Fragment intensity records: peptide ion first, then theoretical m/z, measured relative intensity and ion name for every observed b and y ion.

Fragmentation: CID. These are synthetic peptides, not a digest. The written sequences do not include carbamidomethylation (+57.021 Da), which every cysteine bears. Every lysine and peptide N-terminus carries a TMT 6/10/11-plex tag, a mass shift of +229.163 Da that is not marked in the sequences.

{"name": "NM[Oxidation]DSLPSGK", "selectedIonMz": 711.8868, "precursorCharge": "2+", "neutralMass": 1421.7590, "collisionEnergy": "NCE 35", "mass": [344.213,376.276,433.297,491.249,520.329,540.284,606.275,617.382,693.307,730.466,806.392,817.498,932.525,990.476,1047.498,1079.560], "RelativeIntensity": [10.00,6.00,10.00,3.00,5.00,1.00,56.98,97.02,7.00,12.00,30.00,100.00,10.00,2.00,2.00,3.00], "label": ["b1","y1","y2","b2","y3","y8++","b3","y4","b4","y5","b5","y6","y7","b7","b8","y8"]}

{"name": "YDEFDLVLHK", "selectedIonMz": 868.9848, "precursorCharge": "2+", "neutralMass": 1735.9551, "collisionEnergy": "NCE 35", "mass": [376.276,393.234,508.260,513.335,615.358,626.419,637.303,672.872,681.351,725.487,784.371,838.571,899.398,953.598,1012.482,1100.667,1111.551,1224.635,1229.709,1344.736,1361.694], "RelativeIntensity": [34.01,8.00,46.00,46.00,1.00,50.00,20.00,2.00,3.00,18.99,11.00,79.00,100.00,13.00,37.99,21.00,60.99,42.99,32.01,13.00,17.00], "label": ["y1","b1","b2","y2","y8++","y3","b3","y9++","b9++","y4","b4","y5","b5","y6","b6","y7","b7","b8","y8","y9","b9"]}

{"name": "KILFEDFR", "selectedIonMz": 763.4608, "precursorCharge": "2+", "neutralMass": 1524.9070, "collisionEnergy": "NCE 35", "mass": [322.187,437.214,480.836,545.357,587.428,602.871,676.405,700.512,713.325,813.596,826.409,939.493,960.665,1089.707,1204.734,1351.803], "RelativeIntensity": [62.01,3.00,1.00,1.00,8.00,18.01,6.00,5.00,10.00,5.00,3.00,4.00,4.00,9.00,100.00,3.00], "label": ["y2","y3","b4++","b5++","b1","b6++","b7++","b2","y5","b3","y6","y7","b4","b5","b6","b7"]}

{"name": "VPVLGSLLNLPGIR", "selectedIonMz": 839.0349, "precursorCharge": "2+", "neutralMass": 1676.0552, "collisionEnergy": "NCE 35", "mass": [329.239,426.291,442.277,525.360,555.361,638.444,669.404,674.919,695.465,782.488,895.572,982.604,1008.665,1039.626,1122.708,1152.710,1235.792,1251.778,1348.831,1502.951], "RelativeIntensity": [29.00,1.00,6.00,4.00,2.00,6.00,3.00,5.00,2.00,6.00,5.00,3.00,2.00,13.00,3.00,7.00,6.00,1.00,100.00,1.00], "label": ["b1","b2","y4","b3","y5","b4","y6","y13++","b5","y7","y8","y9","b8","y10","b9","y11","b10","y12","y13","b13"]}

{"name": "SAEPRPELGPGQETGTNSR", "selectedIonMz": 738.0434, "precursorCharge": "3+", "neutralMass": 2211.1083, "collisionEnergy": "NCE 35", "mass": [317.202,385.722,388.239,498.769,517.282,523.747,534.263,552.257,555.311,583.822,635.311,660.859,673.321,721.847,724.888,764.353,770.436,789.410,839.934,848.424,868.444,892.412,918.968,948.464,975.990,1019.506,1046.486,1103.508,1216.592,1442.687], "RelativeIntensity": [4.30,5.38,7.53,9.68,79.59,3.23,3.23,1.07,4.30,3.23,9.68,4.30,2.15,6.45,5.38,2.15,2.15,13.98,20.43,100.00,2.15,2.15,4.30,4.30,5.38,6.45,3.23,5.38,4.30,3.23], "label": ["b1","b5++","b2","b7++","b3","y10++","y5","y11++","b8++","b9++","y6","b11++","y13++","y14++","b12++","y7","b5","b13++","b14++","y16++","b15++","y8","b16++","y18++","b17++","b18++","y10","y11","y12","y14"]}